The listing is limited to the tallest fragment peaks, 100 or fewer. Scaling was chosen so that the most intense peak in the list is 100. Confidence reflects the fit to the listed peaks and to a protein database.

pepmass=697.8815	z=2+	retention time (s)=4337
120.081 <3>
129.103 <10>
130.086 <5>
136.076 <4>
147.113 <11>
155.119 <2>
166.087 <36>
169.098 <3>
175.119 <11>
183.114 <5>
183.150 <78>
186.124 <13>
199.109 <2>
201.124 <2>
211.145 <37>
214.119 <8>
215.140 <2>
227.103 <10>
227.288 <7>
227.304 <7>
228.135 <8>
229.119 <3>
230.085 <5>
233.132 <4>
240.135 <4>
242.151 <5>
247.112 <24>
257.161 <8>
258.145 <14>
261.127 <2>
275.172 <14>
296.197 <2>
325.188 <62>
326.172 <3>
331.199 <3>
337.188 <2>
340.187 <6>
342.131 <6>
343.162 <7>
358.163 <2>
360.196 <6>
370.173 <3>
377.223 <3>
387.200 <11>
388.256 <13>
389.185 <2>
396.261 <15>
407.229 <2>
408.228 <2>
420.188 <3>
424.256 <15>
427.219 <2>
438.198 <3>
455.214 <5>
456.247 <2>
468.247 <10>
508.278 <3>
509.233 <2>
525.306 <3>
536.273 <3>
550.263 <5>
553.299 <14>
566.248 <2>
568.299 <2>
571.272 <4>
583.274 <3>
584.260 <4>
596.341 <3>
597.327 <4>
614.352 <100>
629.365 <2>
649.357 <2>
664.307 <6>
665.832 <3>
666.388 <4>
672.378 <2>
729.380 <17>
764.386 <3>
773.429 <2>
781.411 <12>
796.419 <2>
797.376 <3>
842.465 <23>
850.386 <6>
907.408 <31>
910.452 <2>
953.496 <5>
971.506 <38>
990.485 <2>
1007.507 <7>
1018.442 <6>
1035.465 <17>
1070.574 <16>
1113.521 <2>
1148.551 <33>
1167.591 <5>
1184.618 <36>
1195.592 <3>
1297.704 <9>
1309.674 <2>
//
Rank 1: PLNVELDPEIQK
Reliability: 50%
Next best: PLNVEIDPEIQK (confidence 50%)
The sequence fits with Ile and with Leu.
Observed mass: 1393.748 Da
Peak labels (best match): {"y1+": 147.113, "y2+": 275.172, "y3+": 388.256, "y5+": 614.352, "y6+": 729.380, "y7+": 842.465, "y8+": 971.506, "y9+": 1070.574, "y10+": 1184.618, "y11+": 1297.704, "y11++": 649.357, "b2+": 211.145, "b3+": 325.188, "b4+": 424.256, "b5+": 553.299, "b6+": 666.388, "b7+": 781.411, "b9+": 1007.507, "y1-H2O+": 129.103, "y1-NH3+": 130.086, "y2-H2O+": 257.161, "y2-NH3+": 258.145, "y5-H2O+": 596.341, "y5-NH3+": 597.327, "y8-H2O+": 953.496, "y10-NH3+": 1167.591, "b4-NH3+": 407.229, "b5-NH3+": 536.273, "b7-NH3+": 764.386, "b9-NH3+": 990.485, "a2+": 183.150, "a4+": 396.261, "a5+": 525.306, "internal-NV-CO": 186.124, "internal-PE-CO": 199.109, "internal-VE-CO": 201.124, "internal-NV": 214.119, "internal-PE": 227.103, "internal-LN": 228.135, "internal-VE": 229.119, "internal-IQ": 242.151, "internal-LDP": 326.172, "internal-PEI": 340.187, "internal-DPE": 342.131, "internal-NVE": 343.162, "internal-ELD": 358.163, "internal-ELDP": 455.214, "internal-LNVE": 456.247, "internal-PEIQ": 468.247}

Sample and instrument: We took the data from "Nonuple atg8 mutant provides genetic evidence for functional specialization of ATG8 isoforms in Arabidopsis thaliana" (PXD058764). Organism: Arabidopsis thaliana. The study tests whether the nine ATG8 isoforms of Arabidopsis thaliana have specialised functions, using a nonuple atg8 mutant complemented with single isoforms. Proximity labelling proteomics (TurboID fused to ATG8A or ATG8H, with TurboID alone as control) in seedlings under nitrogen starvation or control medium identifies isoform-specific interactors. Enzyme used for proteolysis: trypsin. Measured on Orbitrap Exploris 480 (HCD).